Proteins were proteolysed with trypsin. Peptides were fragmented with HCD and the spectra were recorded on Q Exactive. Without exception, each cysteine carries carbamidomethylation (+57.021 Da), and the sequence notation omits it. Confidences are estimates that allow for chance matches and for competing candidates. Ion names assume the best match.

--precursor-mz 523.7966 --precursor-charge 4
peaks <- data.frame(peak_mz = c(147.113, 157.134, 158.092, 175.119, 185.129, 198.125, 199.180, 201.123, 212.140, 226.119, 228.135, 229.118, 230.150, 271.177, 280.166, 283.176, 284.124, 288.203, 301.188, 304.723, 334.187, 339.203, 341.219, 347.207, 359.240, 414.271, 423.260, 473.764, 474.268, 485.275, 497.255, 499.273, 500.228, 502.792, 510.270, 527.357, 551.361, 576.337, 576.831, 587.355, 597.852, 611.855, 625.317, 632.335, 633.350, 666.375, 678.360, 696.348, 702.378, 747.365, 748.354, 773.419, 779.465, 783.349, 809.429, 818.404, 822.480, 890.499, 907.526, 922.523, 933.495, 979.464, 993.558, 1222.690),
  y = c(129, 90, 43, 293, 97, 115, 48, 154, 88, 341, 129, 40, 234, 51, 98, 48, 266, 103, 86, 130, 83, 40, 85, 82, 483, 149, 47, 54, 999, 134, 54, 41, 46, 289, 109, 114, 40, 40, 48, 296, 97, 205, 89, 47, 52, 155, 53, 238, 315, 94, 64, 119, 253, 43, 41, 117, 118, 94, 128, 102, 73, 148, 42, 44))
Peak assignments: 474.268 = y4, 359.240 = y3, 226.119 = int GAP, 702.378 = y6, 587.355 = y5, 175.119 = y1, 284.124 = int PAD, 230.150 = b2, 611.855 = b12^2, 201.123 = int DI-CO, 414.271 = b4, 773.419 = y7, 527.357 = b5, 288.203 = y2, 185.129 = int AI, 157.134 = int AI-CO, 212.140 = b2-H2O, 301.188 = b3, 334.187 = int PVH, 497.255 = int PVHY, 271.177 = y2-NH3, 283.176 = b3-H2O, 1222.690 = b12, 158.092 = y1-NH3, 576.337 = b11^2, 229.118 = int DI
Call: TKAIIPVHYAGAPADIN[+0.9840]AIR
Reliability: confident
PTMs: deamidation on N17; Formula: C95H154N26O27; Error: +4.6 ppm; Backbone bonds with an ion: 13 of 19; Measured neutral mass: 2091.157 Da; Order not shown by the fragments: T1-K2, P6-G11